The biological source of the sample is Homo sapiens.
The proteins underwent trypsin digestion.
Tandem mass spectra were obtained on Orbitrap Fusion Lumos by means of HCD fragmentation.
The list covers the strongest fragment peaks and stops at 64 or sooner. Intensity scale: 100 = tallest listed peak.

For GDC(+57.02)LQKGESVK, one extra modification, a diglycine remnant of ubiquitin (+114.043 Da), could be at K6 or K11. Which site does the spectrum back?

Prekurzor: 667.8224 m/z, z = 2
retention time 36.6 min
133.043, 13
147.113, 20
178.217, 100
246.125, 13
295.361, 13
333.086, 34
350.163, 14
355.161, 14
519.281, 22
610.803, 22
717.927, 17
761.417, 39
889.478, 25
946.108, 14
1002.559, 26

The modification is assigned to K6: GDC(+57.02)LQK(+114.04)GESVK. The site that agrees with y1 at 147.113 and y5 at 519.281 is K6 and not K11.

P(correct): 99%
Ion assignments: 147.113 y1 | 519.281 y5 | 761.417 y6 | 889.478 y7 | 1002.559 y8 | 333.086 b3 | 133.043 C(cam) immonium